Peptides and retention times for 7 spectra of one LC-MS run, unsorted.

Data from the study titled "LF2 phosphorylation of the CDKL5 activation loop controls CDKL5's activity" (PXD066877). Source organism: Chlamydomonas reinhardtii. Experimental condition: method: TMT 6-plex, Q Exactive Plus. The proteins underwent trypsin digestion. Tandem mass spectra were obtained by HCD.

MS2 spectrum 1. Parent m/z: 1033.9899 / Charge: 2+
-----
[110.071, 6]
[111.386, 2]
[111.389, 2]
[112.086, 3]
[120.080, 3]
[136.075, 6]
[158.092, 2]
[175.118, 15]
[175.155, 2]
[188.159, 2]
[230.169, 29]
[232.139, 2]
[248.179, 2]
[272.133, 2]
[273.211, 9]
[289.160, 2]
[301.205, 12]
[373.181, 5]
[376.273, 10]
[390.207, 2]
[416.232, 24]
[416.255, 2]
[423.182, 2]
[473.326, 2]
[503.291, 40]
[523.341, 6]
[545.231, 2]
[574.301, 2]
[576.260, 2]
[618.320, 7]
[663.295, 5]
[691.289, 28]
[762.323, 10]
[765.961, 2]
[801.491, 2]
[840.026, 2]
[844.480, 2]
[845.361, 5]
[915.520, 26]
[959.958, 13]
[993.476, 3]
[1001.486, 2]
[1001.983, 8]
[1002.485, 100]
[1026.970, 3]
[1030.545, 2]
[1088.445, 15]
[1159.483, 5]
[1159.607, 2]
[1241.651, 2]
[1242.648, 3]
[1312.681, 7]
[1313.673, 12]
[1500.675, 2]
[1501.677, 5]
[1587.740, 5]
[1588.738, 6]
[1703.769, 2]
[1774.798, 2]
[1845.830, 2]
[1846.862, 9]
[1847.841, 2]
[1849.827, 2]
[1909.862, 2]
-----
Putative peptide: [TMT6plex]-ADC[Carbamidomethyl]DAM[Oxidation]QDALLDITGGR
Match probability: 0.99
Peaks accounted for: y1+ at 175.12 | y2+ at 232.14 | y3+ at 289.16 | y4+ at 390.21 | y5+ at 503.29 | y6+ at 618.32 | y8+ at 844.48 | y9+ at 915.52 | y10+ at 1030.55 | b1+ at 301.21 | b2+ at 416.23 | b3+ at 576.26 | b4+ at 691.29 | b5+ at 762.32 | y1-NH3+ at 158.09 | y3-NH3+ at 272.13 | y4-NH3+ at 373.18 | y13-CH4SO+ at 1312.68 | y15-CH4SO+ at 1587.74 | b6-CH4SO+ at 845.36 | b8-CH4SO+ at 1088.45 | b9-CH4SO+ at 1159.48 | b12-CH4SO+ at 1500.68 | a1+ at 273.21 | a4+ at 663.30 | precursor-CH4SO++ at 1001.98 | imm(R-NH3) at 112.09 | tag ion at 230.17 | y13-CH4SO+ isotope at 1313.67 | y15-CH4SO+ isotope at 1588.74
Elution time: 232.2 minutes

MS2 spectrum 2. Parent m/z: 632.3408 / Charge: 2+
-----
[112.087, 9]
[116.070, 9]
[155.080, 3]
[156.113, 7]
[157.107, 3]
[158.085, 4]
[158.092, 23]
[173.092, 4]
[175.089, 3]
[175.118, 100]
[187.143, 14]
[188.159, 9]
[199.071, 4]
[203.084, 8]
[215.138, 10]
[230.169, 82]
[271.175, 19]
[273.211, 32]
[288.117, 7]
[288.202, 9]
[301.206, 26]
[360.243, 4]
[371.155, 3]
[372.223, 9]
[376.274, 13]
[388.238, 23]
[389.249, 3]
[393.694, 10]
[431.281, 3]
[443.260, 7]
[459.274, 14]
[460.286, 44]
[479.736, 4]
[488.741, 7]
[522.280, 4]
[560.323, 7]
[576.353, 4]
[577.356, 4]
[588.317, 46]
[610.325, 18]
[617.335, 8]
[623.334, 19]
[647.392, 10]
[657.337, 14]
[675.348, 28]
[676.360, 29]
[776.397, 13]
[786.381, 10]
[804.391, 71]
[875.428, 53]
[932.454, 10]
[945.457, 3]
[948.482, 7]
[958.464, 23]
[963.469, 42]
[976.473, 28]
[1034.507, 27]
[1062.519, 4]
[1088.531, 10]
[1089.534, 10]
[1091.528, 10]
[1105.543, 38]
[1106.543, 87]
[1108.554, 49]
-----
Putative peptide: [TMT6plex]-ASAESEATLR
Match probability: 0.99
Peaks accounted for: y1+ at 175.12 | y2+ at 288.20 | y3+ at 389.25 | y4+ at 460.29 | y6+ at 676.36 | y9+ at 963.47 | b1+ at 301.21 | b2+ at 388.24 | b3+ at 459.27 | b4+ at 588.32 | b5+ at 675.35 | b6+ at 804.39 | b7+ at 875.43 | b8+ at 976.47 | y1-H2O+ at 157.11 | y1-NH3+ at 158.09 | y2-NH3+ at 271.18 | y3-NH3+ at 372.22 | y4-NH3+ at 443.26 | y9-H2O+ at 945.46 | b5-H2O+ at 657.34 | b6-H2O+ at 786.38 | b8-H2O+ at 958.46 | a1+ at 273.21 | a2+ at 360.24 | a3+ at 431.28 | a4+ at 560.32 | a6+ at 776.40 | a8+ at 948.48 | precursor-H2O++ at 623.33 | internal AT-H2O at 155.08 | internal AT at 173.09 | internal TL-CO at 187.14 | internal TL at 215.14 | internal SAE at 288.12 | imm(R-NH3) at 112.09 | tag ion at 230.17
Elution time: 149.3 minutes

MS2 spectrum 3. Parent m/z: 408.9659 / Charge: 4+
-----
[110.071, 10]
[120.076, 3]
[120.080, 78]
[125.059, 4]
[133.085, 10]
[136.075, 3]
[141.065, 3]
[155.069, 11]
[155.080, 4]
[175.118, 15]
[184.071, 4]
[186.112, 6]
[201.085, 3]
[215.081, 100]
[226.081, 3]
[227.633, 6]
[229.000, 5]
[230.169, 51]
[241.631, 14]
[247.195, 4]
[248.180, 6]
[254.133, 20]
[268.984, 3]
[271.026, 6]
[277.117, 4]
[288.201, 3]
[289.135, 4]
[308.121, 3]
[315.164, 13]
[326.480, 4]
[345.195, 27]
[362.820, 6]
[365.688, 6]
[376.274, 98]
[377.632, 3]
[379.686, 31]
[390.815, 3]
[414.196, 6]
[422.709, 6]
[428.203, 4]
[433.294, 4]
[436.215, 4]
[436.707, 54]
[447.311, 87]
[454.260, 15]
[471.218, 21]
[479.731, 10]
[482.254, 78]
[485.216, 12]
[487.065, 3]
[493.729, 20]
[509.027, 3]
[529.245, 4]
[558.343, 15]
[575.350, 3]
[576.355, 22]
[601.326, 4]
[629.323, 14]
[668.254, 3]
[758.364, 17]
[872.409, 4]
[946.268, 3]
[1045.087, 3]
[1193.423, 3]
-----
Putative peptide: [TMT6plex]-DHFENNAEAK[TMT6plex]
Match probability: 0.99
Peaks accounted for: y1+ at 376.27 | y2+ at 447.31 | y3+ at 576.36 | b1+ at 345.20 | b2+ at 482.25 | b2++ at 241.63 | b3+ at 629.32 | b3++ at 315.16 | b4+ at 758.36 | b4++ at 379.69 | b5+ at 872.41 | b5++ at 436.71 | b6++ at 493.73 | b7++ at 529.25 | y3-H2O+ at 558.34 | b6-NH3++ at 485.22 | a2+ at 454.26 | a3+ at 601.33 | internal AE at 201.09 | internal FE at 277.12 | imm(H) at 110.07 | imm(F) at 120.08 | tag ion at 230.17
Elution time: 150.3 minutes

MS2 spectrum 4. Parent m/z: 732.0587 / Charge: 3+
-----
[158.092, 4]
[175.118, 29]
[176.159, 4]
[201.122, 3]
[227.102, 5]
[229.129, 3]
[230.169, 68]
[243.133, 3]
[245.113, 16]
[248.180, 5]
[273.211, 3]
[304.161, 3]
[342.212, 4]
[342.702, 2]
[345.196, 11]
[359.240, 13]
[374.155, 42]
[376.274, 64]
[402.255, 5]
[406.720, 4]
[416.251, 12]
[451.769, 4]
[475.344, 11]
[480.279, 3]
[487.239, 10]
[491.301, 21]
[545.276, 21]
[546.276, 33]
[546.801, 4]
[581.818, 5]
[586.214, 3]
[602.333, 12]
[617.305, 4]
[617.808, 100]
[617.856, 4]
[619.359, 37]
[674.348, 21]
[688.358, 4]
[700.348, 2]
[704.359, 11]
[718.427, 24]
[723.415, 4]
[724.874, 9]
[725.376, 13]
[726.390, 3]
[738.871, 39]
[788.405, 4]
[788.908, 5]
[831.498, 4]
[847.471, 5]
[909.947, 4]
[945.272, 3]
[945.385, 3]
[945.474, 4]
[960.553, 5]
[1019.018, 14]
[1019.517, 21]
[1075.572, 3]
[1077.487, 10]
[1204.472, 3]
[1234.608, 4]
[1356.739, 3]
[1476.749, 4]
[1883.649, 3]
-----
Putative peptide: [TMT6plex]-DK[TMT6plex]EAGC[Carbamidomethyl]DLEVQDK[TMT6plex]
Match probability: 0.99
Peaks accounted for: y1+ at 376.27 | y2+ at 491.30 | y3+ at 619.36 | y4+ at 718.43 | y5+ at 847.47 | y6+ at 960.55 | y7+ at 1075.57 | b1+ at 345.20 | b3+ at 831.50 | b3++ at 416.25 | b4++ at 451.77 | b5++ at 480.28 | b7+ at 1234.61 | b7++ at 617.81 | b8++ at 674.35 | b9++ at 738.87 | b10++ at 788.41 | b12++ at 909.95 | y3-NH3+ at 602.33 | internal LE at 243.13 | tag ion at 230.17 | b10++ isotope at 788.91
Elution time: 205.3 minutes

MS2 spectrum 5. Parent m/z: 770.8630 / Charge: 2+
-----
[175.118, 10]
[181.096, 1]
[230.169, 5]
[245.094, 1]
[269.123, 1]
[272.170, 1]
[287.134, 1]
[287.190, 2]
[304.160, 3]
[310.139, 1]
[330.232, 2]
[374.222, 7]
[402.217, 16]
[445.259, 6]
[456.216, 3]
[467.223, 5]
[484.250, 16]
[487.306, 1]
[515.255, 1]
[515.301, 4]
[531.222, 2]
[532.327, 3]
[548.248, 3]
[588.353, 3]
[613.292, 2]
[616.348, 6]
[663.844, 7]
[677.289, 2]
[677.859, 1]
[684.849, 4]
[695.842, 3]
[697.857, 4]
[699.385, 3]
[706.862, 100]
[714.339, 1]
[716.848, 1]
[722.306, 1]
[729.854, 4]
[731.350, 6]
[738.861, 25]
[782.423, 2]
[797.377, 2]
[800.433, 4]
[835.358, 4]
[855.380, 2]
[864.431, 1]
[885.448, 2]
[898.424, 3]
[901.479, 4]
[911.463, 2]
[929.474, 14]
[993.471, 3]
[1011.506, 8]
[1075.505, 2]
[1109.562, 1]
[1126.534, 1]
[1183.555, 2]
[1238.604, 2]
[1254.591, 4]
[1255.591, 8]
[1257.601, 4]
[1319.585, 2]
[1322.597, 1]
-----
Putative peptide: [TMT6plex]-GDLTM[Oxidation]TEPM[Oxidation]ER
Match probability: 0.99
Peaks accounted for: y1+ at 175.12 | y2+ at 304.16 | y4+ at 548.25 | y5+ at 677.29 | b1+ at 287.19 | b2+ at 402.22 | b3+ at 515.30 | b4+ at 616.35 | b6+ at 864.43 | b7+ at 993.47 | y2-NH3+ at 287.13 | y4-CH4SO+ at 484.25 | y4-NH3+ at 531.22 | y5-CH4SO+ at 613.29 | y6-CH4SO+ at 714.34 | y9-CH4SO+ at 1075.51 | b5-CH4SO+ at 699.39 | b6-CH4SO+ at 800.43 | b7-CH4SO+ at 929.47 | a2+ at 374.22 | a3+ at 487.31 | a4+ at 588.35 | precursor-CH4SO++ at 738.86 | tag ion at 230.17
Elution time: 161.0 minutes

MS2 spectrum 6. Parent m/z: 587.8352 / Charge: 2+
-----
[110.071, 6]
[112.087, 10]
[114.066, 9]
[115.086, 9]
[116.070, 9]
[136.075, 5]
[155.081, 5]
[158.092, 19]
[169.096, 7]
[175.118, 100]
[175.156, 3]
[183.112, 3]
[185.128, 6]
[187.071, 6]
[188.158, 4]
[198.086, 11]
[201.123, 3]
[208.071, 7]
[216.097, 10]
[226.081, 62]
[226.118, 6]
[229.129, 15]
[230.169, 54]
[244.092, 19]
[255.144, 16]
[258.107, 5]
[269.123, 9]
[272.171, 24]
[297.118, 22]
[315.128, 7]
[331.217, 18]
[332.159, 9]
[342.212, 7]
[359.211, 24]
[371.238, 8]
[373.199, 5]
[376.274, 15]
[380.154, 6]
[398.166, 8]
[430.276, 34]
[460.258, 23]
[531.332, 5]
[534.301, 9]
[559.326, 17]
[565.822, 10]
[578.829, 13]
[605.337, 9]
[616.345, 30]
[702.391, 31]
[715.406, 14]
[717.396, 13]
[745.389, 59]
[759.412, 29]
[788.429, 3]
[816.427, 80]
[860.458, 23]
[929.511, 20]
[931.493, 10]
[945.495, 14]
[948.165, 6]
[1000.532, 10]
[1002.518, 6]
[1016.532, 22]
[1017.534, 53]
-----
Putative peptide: [TMT6plex]-ETVGEALAR
Match probability: 0.99
Peaks accounted for: y1+ at 175.12 | y4+ at 430.28 | y7+ at 715.41 | b1+ at 359.21 | b2+ at 460.26 | b3+ at 559.33 | b4+ at 616.35 | b5+ at 745.39 | b6+ at 816.43 | b7+ at 929.51 | y1-NH3+ at 158.09 | y2-NH3+ at 229.13 | y3-NH3+ at 342.21 | a1+ at 331.22 | a3+ at 531.33 | a5+ at 717.40 | a6+ at 788.43 | precursor-H2O++ at 578.83 | internal TV-H2O at 183.11 | internal AL at 185.13 | internal GE at 187.07 | internal TV at 201.12 | internal GEA at 258.11 | imm(R-NH3) at 112.09 | tag ion at 230.17
Elution time: 190.7 minutes

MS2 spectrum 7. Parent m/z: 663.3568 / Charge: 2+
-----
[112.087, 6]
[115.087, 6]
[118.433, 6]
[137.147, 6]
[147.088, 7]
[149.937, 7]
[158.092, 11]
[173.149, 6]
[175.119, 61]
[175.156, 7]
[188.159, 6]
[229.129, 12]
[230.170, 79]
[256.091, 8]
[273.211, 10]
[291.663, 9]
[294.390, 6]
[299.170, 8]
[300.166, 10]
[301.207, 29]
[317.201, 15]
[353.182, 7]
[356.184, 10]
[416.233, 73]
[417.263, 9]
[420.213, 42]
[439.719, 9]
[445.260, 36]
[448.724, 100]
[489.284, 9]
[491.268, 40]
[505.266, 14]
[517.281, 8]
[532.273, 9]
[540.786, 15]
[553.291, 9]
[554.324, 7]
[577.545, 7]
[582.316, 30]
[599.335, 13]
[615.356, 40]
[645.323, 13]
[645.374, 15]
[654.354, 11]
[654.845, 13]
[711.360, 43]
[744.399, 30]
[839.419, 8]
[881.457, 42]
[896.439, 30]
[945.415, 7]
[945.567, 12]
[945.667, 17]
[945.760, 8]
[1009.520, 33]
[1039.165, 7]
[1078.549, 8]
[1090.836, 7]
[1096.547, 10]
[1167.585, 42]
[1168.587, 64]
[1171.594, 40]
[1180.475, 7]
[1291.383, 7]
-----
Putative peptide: [TMT6plex]-SQHEQGIAAR
Match probability: 0.99
Peaks accounted for: y1+ at 175.12 | y6+ at 615.36 | y7+ at 744.40 | y8+ at 881.46 | b1+ at 317.20 | b2+ at 445.26 | b3+ at 582.32 | b4+ at 711.36 | b5+ at 839.42 | b5++ at 420.21 | b6+ at 896.44 | b6++ at 448.72 | b7+ at 1009.52 | b7++ at 505.27 | b8++ at 540.79 | y1-NH3+ at 158.09 | y2-NH3+ at 229.13 | y3-NH3+ at 300.17 | b6-H2O++ at 439.72 | b8-NH3++ at 532.27 | a2+ at 417.26 | a3+ at 554.32 | precursor-H2O++ at 654.35 | precursor-NH3++ at 654.85 | internal QGI at 299.17 | imm(R-NH3) at 112.09 | tag ion at 230.17
Elution time: 81.3 minutes